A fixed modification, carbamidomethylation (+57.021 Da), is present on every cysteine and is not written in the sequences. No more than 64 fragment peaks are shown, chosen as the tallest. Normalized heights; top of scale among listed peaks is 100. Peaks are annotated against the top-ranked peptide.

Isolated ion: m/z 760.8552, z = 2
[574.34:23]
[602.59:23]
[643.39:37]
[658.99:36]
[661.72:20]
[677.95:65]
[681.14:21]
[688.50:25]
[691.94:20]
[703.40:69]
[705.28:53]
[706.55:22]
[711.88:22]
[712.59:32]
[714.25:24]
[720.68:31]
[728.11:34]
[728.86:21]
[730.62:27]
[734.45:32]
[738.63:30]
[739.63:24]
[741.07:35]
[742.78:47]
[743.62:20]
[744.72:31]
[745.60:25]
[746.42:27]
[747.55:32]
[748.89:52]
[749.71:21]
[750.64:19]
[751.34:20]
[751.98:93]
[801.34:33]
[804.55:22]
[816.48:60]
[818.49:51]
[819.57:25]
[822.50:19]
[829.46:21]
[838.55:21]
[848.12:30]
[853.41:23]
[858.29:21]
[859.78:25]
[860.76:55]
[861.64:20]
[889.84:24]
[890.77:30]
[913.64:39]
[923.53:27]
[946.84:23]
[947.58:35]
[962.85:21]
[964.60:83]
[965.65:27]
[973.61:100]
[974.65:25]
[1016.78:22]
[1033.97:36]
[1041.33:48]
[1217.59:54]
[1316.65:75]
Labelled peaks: 574.34 (y5); 703.40 (y6); 816.48 (y7); 705.28 (b6); 818.49 (b7); 947.58 (b8); 1217.59 (b11); 1316.65 (b12); 751.98 (precursor-H2O(2+)); 819.57 (b7 iso1)
Proposed peptides:
* NNSPYEIENGVVW	0.85
PTMs: none
Elemental formula: C68H97N17O23
Calculated mass: 1519.6943 Da
Precursor mass error: +1.0 ppm
Intensity explained: 24%
Bond coverage: 5 of 12
Protein match: Fibrinogen alpha chain (FGA, P02671)
Protein's organism: Homo sapiens
Neutral mass: 1519.696 Da
Specificity: one end was not made by the enzyme
Residues whose order the peaks leave open: N1-E6, N9-V11

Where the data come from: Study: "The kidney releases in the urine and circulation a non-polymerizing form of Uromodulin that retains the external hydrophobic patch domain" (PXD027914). The sample analysed here came from Homo sapiens. Experimental condition: method: Orbitrap Fusion Lumos, trypsin digest, CID. Proteins were proteolysed with trypsin. The peptide ions were fragmented by CID. Fragment tolerance: 0.5 m/z.